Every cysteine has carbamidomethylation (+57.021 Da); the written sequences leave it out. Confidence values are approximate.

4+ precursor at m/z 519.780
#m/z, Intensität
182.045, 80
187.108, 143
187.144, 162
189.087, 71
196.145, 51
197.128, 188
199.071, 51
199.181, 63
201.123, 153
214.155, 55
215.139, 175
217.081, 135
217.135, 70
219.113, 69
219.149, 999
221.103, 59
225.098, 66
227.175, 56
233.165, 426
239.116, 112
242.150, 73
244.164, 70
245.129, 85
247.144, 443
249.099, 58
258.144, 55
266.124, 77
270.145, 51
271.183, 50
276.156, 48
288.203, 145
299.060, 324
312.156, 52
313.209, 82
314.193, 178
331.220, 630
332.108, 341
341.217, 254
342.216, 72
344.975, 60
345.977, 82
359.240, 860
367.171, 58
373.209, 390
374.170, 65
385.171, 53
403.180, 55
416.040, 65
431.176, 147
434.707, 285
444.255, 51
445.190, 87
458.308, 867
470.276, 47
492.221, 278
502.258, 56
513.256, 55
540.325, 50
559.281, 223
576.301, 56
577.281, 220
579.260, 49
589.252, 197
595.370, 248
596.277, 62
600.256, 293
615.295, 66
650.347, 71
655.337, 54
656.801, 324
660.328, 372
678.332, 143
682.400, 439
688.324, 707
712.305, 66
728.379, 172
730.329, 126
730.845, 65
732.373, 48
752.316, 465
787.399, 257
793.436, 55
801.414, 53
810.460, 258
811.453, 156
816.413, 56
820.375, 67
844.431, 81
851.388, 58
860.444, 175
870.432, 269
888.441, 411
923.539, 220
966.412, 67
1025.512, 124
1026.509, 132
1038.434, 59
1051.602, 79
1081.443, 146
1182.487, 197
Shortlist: {"STVRDEVTHQLQSHVALR": 0.99}
Mods: none | Calculated mass: 2075.0872 Da | Intensity explained: 38% | Bond coverage: 14 of 17 | Protein match: Uncharacterized protein (LMXM_26_2300, E9AYL0) | Protein positions: 571-588 | Taxon: Leishmania mexicana
Fragment assignments: {"189.087": "b2", "270.145": "b3-H2O", "288.203": "y2", "342.216": "y3-NH3", "359.240": "y3", "367.171": "int. THQ", "444.255": "b4", "445.190": "int. DEVT", "458.308": "y4", "513.256": "b9++", "559.281": "b5", "577.281": "b10++", "595.370": "y5", "660.328": "a6", "682.400": "y6", "688.324": "b6", "732.373": "b13-H2O++", "787.399": "b7", "793.436": "y7-NH3", "810.460": "y7", "860.444": "a8", "870.432": "b8-H2O", "888.441": "b8", "923.539": "y8", "1025.512": "b9", "1026.509": "b9 isotope", "1051.602": "y9"}

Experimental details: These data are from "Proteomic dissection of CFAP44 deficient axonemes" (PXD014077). This sample is of Leishmania mexicana MHOM/GT/2001/U1103 origin. The study asks how loss of the axonemal protein CFAP44 changes the protein composition of the Leishmania mexicana flagellar axoneme. Flagellar skeletons were purified from CFAP44 knockout promastigotes and the parental Cas9 T7 line and compared by label-free quantitative proteomics. Digestion enzyme: trypsin. MS2 spectra: HCD, acquired on Q Exactive.